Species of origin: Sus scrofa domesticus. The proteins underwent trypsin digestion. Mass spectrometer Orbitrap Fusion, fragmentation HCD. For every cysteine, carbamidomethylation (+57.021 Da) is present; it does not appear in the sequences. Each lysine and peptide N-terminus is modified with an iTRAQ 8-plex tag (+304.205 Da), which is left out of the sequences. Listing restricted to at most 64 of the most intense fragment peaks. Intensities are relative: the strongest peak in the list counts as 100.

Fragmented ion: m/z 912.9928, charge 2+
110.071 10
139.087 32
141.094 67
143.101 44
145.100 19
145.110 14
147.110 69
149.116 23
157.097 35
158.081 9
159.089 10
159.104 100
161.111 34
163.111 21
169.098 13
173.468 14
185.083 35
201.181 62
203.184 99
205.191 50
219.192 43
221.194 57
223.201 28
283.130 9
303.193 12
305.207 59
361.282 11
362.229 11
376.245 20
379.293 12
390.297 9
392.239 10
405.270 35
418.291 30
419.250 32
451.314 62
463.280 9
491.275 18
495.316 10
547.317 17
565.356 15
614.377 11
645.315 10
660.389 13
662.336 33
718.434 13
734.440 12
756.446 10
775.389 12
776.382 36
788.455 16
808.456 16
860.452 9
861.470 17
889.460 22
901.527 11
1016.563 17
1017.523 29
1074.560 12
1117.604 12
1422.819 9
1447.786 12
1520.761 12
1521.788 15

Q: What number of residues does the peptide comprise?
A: Length: 10 residues.

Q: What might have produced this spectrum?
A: NQDNLQGWNK
ID confidence: 99%
Alternatives: nothing close

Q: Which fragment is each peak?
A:
mz,ion
159.089,Imm-W
419.250,b1
451.314,y1
547.317,b2
565.356,y2
645.315,b3-17
662.336,b3
776.382,b4
808.456,y4
861.470,a5
889.460,b5
1017.523,b6

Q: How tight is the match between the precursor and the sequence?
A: The expected m/z is 912.9943, making the error -1.6 ppm.

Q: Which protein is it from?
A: UMP-CMP kinase (CMPK1, Q29561), residues 97 to 106; it is shared, with other genes numbering 8.

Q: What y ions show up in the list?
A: y1, y2 and y4.